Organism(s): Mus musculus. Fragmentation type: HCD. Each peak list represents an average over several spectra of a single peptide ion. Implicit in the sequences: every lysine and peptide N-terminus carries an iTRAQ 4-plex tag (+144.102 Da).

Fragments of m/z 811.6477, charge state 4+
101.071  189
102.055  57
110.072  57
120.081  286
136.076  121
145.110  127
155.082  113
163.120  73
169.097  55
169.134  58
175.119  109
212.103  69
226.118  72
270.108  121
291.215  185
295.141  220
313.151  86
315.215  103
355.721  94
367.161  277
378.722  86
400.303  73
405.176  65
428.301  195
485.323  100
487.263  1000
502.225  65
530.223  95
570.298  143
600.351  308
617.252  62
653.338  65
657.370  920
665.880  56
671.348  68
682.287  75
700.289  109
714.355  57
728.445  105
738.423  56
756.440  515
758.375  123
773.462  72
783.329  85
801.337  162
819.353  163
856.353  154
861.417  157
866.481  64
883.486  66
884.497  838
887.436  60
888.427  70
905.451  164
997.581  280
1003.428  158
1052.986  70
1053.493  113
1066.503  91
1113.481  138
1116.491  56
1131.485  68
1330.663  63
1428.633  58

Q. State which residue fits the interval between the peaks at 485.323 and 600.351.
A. The peaks are 115.028 apart, matching aspartate (D) with residue mass 115.027.

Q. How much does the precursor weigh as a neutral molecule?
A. 3242.562 Da, i.e. (m/z − 1.00728) × 4.

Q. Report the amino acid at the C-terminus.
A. It is arginine (R).

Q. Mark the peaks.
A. 101.071 (Imm-Q) | 120.081 (Imm-F) | 136.076 (Imm-Y) | 145.110 (intact tag) | 155.082 (int. PG) | 175.119 (y1) | 212.103 (int. PGG) | 270.108 (int. PGD) | 313.151 (int. TPGG) | 315.215 (b2) | 367.161 (int. PPGD) | 400.303 (a3) | 428.301 (b3) | 485.323 (b4) | 487.263 (y5) | 530.223 (int. PPGDY) | 570.298 (y6-H3PO4) | 600.351 (b5) | 617.252 (int. PPGDYS) | 657.370 (b6) | 671.348 (y7-H3PO4) | 728.445 (a7) | 738.423 (b7-H2O) | 756.440 (b7) | 758.375 (y8-H3PO4) | 856.353 (y8) | 866.481 (b8-H2O) | 884.497 (b8) | 905.451 (y9-H3PO4) | 997.581 (b9) | 1003.428 (y9) | 1330.663 (y14-H3PO4)

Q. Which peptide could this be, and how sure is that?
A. VALGDGVQLPPGDYSTTPGGTLFSTT[Phospho]PGGTR - confident, 98%

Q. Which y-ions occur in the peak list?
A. y1, y5, y8 and y9.

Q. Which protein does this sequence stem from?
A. Eukaryotic translation initiation factor 4E-binding protein 1 (Eif4ebp1, Q60876), residues 20 to 50.

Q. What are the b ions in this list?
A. b2, b3, b4, b5, b6, b7, b8 and b9.

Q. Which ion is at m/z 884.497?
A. m/z: 884.497 | Ion: b8 | Description: the first 8 residues (VALGDGVQ), charge 1+